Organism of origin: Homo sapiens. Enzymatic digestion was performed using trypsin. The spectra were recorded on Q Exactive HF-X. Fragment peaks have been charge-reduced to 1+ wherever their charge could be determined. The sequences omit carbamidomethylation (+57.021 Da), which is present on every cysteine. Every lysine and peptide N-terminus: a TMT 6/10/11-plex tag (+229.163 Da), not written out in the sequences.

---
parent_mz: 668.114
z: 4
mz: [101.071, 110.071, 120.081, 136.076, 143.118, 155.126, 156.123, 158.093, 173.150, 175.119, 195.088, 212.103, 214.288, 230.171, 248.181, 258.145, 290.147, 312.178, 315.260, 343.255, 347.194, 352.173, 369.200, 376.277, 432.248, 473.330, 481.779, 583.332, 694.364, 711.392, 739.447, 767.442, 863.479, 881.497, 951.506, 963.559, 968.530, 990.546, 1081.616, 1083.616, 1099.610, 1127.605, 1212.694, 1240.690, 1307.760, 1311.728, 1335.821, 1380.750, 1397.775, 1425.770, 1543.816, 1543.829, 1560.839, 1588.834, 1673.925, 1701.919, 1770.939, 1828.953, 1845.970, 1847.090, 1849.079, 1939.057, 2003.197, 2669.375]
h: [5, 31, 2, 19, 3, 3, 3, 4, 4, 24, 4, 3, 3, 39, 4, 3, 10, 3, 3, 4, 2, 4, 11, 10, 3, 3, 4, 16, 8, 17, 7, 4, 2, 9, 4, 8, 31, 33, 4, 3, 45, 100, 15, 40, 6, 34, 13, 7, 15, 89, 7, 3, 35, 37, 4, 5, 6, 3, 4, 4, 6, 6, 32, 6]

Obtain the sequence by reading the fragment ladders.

Precursor neutral mass is 2668.427 Da (m/z 668.114, charge state 4+).

The y-ion series, read from the C-terminus, with a start of 19.018 (water plus a proton):
y1 175.119: +156.101 = R
y2 312.178: +137.059 = H
y3 369.200: +57.022 = G
y5 583.332: +214.132 = possibly L/I + T
y6 711.392: +128.060 = Q
y8 881.497: +170.105 = possibly A + V, or G + L/I
y9 968.530: +87.033 = S
y10 1081.616: +113.086 = L/I
End of the y ladder to MH+: 1587.82 = a gap, not read here

The b-ion series, read from the N-terminus, with a start of 1.007 (one proton):
b? 990.546: +989.539 = a gap, not read here
b? 1127.605: +137.059 = H
b? 1240.690: +113.085 = L/I
b? 1311.728: +71.038 = A
b? 1425.770: +114.042 = N
b? 1588.834: +163.064 = Y
b? 1701.919: +113.085 = L/I
b? 1845.970: +144.051 = possibly G + S

Joining the ladders at b 1845.970 and y 881.497: 57.03 = G
Joining the ladders at b 1845.970 and y 711.392: 113.08 = L/I

That gives (989.539 Da)HLANYLSGLQ(214.132 Da)GHR; these steps do not settle the rest. Leu and Ile weigh the same, so both are written L.

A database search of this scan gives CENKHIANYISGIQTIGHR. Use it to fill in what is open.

989.539: (+229.16)-C(+57.02)ENK(+229.16), 989.537 by calculation
214.132: TI, 214.132 by calculation
Whole peptide: calculated 2668.427 Da, measured 2668.427.

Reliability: confident, 99%
Marked peaks: Imm-Q 101.071 | Imm-H 110.071 | Imm-Y 136.076 | y1-NH3+ 158.093 | y1+ 175.119 | internal-GH 195.088 | intact tag 230.171 | internal-ISG 258.145 | y2+ 312.178 | y6-H2O++ 347.194 | y3-NH3+ 352.173 | y3+ 369.200 | y8-H2O++ 432.248 | y5+ 583.332 | y6-NH3+ 694.364 | y6+ 711.392 | y8-H2O+ 863.479 | y8+ 881.497 | y9-NH3+ 951.506 | y9+ 968.530 | b4+ 990.546 | y10+ 1081.616 | a5+ 1099.610 | b5+ 1127.605 | a6+ 1212.694 | b6+ 1240.690 | b7+ 1311.728 | a8+ 1397.775 | b8+ 1425.770 | a9+ 1560.839 | b9+ 1588.834 | a10+ 1673.925 | b10+ 1701.919 | b11-H2O+ 1770.939 | b12-NH3+ 1828.953 | b12+ 1845.970